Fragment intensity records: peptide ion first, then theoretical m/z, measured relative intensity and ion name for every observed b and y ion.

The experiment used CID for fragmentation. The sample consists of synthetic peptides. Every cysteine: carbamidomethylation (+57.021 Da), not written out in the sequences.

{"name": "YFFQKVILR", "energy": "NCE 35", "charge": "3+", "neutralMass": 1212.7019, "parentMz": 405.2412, "peaks": [[175.1190, 4, "y1"], [201.1472, 1, "y3(2+)"], [250.6814, 2, "y4(2+)"], [288.2030, 6, "y2"], [311.1390, 11, "b2"], [314.7289, 2, "y5(2+)"], [357.6841, 1, "b5(2+)"], [378.7581, 2, "y6(2+)"], [401.2871, 3, "y3"], [452.2924, 100, "y7(2+)"], [458.2074, 1, "b3"], [463.7604, 1, "b7(2+)"], [500.3555, 4, "y4"], [520.3024, 1, "b8(2+)"], [525.8266, 21, "y8(2+)"], [586.2660, 1, "b4"], [628.4504, 2, "y5"], [714.3610, 2, "b5"], [756.5090, 1, "y6"], [813.4294, 1, "b6"], [926.5134, 1, "b7"]]}

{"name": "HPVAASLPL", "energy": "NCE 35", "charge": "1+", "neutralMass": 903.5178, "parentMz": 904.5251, "peaks": [[334.1874, 2, "b3"], [342.2387, 1, "y3"], [405.2245, 3, "b4"], [429.2708, 1, "y4"], [476.2616, 6, "b5"], [500.3079, 1, "y5"], [563.2936, 6, "b6"], [571.3450, 2, "y6"], [670.4134, 4, "y7"], [676.3777, 100, "b7"], [767.4662, 7, "y8"], [773.4304, 8, "b8"]]}

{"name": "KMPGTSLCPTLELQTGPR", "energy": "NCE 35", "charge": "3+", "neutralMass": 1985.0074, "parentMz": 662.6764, "peaks": [[258.1360, 7, "b5(2+)"], [260.1427, 8, "b2"], [272.1717, 27, "y2"], [329.1932, 59, "y3"], [336.1954, 4, "y6(2+)"], [357.1955, 5, "b3"], [358.1940, 2, "b7(2+)"], [400.7167, 19, "y7(2+)"], [414.2169, 50, "b4"], [430.2408, 48, "y4"], [438.2093, 18, "b8(2+)"], [457.2587, 11, "y8(2+)"], [486.7357, 11, "b9(2+)"], [515.2646, 13, "b5"], [537.2595, 7, "b10(2+)"], [556.3090, 100, "y10(2+)"], [558.2994, 67, "y5"], [593.8016, 51, "b11(2+)"], [602.2966, 21, "b6"], [636.3243, 29, "y11(2+)"], [658.3229, 2, "b12(2+)"], [671.3835, 50, "y6"], [692.8663, 8, "y12(2+)"], [714.8649, 73, "b13(2+)"], [715.3807, 73, "b7"], [736.3823, 12, "y13(2+)"], [778.8942, 34, "b14(2+)"], [786.9061, 34, "y14(2+)"], [800.4261, 62, "y7"], [815.4169, 6, "y15(2+)"], [829.4180, 61, "b15(2+)"], [863.9432, 51, "y16(2+)"], [875.4114, 42, "b8"], [913.5101, 27, "y8"], [929.4635, 12, "y17(2+)"], [972.4641, 1, "b9"], [1014.5579, 12, "y9"], [1073.5118, 5, "b10"], [1111.6106, 24, "y10"], [1186.5958, 3, "b11"], [1315.6384, 1, "b12"], [1428.7225, 4, "b13"], [1471.7573, 1, "y13"]]}

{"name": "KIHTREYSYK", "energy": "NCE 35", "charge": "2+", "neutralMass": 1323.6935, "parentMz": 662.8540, "peaks": [[242.1863, 1, "b2"], [310.1761, 8, "y2"], [318.7007, 1, "b5(2+)"], [345.1607, 1, "y5(2+)"], [379.2452, 4, "b3"], [383.2219, 1, "b6(2+)"], [397.2082, 8, "y3"], [464.7536, 2, "b7(2+)"], [473.7351, 4, "y7(2+)"], [480.2929, 2, "b4"], [508.2696, 7, "b8(2+)"], [542.2645, 39, "y8(2+)"], [560.2715, 14, "y4"], [589.8013, 50, "b9(2+)"], [598.8066, 100, "y9(2+)"], [636.3940, 8, "b5"], [689.3141, 5, "y5"], [765.4366, 14, "b6"], [845.4152, 8, "y6"], [928.4999, 12, "b7"], [946.4629, 13, "y7"], [1015.5320, 5, "b8"], [1083.5217, 23, "y8"], [1178.5953, 14, "b9"], [1196.6058, 9, "y9"]]}

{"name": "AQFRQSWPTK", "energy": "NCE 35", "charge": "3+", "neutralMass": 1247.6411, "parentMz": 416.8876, "peaks": [[147.1128, 2, "y1"], [173.1103, 2, "y3(2+)"], [200.1030, 10, "b2"], [248.1605, 1, "y2"], [252.1399, 1, "b4(2+)"], [266.1499, 1, "y4(2+)"], [309.6659, 1, "y5(2+)"], [316.1692, 2, "b5(2+)"], [345.2133, 10, "y3"], [347.1714, 1, "b3"], [359.6852, 1, "b6(2+)"], [451.7458, 3, "y7(2+)"], [452.7249, 7, "b7(2+)"], [501.2512, 1, "b8(2+)"], [503.2725, 1, "b4"], [525.2800, 100, "y8(2+)"], [531.2925, 2, "y4"], [551.7751, 1, "b9(2+)"], [589.3093, 7, "y9(2+)"], [618.3246, 2, "y5"], [631.3311, 1, "b5"], [718.3631, 1, "b6"], [746.3832, 1, "y6"], [904.4424, 1, "b7"]]}

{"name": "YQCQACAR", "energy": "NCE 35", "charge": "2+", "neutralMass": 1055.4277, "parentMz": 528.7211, "peaks": [[175.1190, 3, "y1"], [246.1561, 5, "y2"], [292.1292, 28, "b2"], [303.1448, 1, "y5(2+)"], [383.1602, 6, "y6(2+)"], [406.1867, 20, "y3"], [447.1895, 6, "y7(2+)"], [452.1598, 12, "b3"], [477.2238, 9, "y4"], [580.2184, 5, "b4"], [605.2824, 16, "y5"], [651.2555, 9, "b5"], [765.3130, 100, "y6"], [811.2862, 3, "b6"], [882.3233, 8, "b7"], [893.3716, 2, "y7"]]}

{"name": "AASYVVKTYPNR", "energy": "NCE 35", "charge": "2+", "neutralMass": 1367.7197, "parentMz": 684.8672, "peaks": [[230.1135, 2, "b3"], [289.1619, 5, "y2"], [360.2080, 1, "b7(2+)"], [386.2146, 23, "y3"], [393.1768, 8, "b4"], [439.2481, 3, "y7(2+)"], [488.7823, 9, "y8(2+)"], [492.2453, 25, "b5"], [492.2635, 25, "b9(2+)"], [549.2780, 39, "y4"], [570.3140, 22, "y9(2+)"], [591.3137, 20, "b6"], [613.8300, 32, "y10(2+)"], [649.3486, 16, "y11(2+)"], [650.3256, 100, "y5"], [719.4086, 4, "b7"], [778.4206, 73, "y6"], [820.4564, 18, "b8"], [877.4890, 63, "y7"], [976.5574, 24, "y8"], [983.5197, 10, "b9"], [1080.5724, 1, "b10"], [1139.6207, 7, "y9"], [1194.6154, 4, "b11"], [1226.6528, 1, "y10"]]}

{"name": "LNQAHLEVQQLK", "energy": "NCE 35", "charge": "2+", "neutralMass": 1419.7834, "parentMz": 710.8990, "peaks": [[228.1343, 5, "b2"], [260.1969, 6, "y2"], [339.1901, 5, "b6(2+)"], [356.1928, 13, "b3"], [388.2554, 8, "y3"], [403.7114, 1, "b7(2+)"], [427.2299, 11, "b4"], [429.2582, 1, "y7(2+)"], [453.2456, 3, "b8(2+)"], [497.7876, 22, "y8(2+)"], [516.3140, 21, "y4"], [517.2749, 11, "b9(2+)"], [533.3062, 6, "y9(2+)"], [564.2889, 38, "b5"], [581.3042, 29, "b10(2+)"], [597.3355, 43, "y10(2+)"], [615.3824, 44, "y5"], [637.8462, 24, "b11(2+)"], [654.3569, 45, "y11(2+)"], [677.3729, 45, "b6"], [744.4250, 68, "y6"], [806.4155, 38, "b7"], [857.5091, 90, "y7"], [905.4839, 35, "b8"], [994.5680, 100, "y8"], [1033.5425, 29, "b9"], [1065.6051, 45, "y9"], [1161.6011, 22, "b10"], [1193.6637, 9, "y10"], [1274.6852, 25, "b11"], [1307.7067, 1, "y11"]]}

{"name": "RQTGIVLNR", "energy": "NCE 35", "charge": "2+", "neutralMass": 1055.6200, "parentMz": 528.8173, "peaks": [[175.1190, 45, "y1"], [222.1217, 1, "b4(2+)"], [251.1608, 3, "y4(2+)"], [285.1670, 14, "b2"], [289.1619, 10, "y2"], [307.7029, 1, "y5(2+)"], [328.1979, 3, "b6(2+)"], [336.2136, 1, "y6(2+)"], [386.2146, 8, "b3"], [402.2459, 16, "y3"], [441.7614, 11, "b8(2+)"], [443.2361, 14, "b4"], [450.7667, 3, "y8(2+)"], [501.3144, 27, "y4"], [556.3202, 50, "b5"], [614.3984, 6, "y5"], [655.3886, 100, "b6"], [671.4199, 28, "y6"], [768.4727, 70, "b7"], [772.4676, 69, "y7"], [882.5156, 88, "b8"], [900.5261, 90, "y8"]]}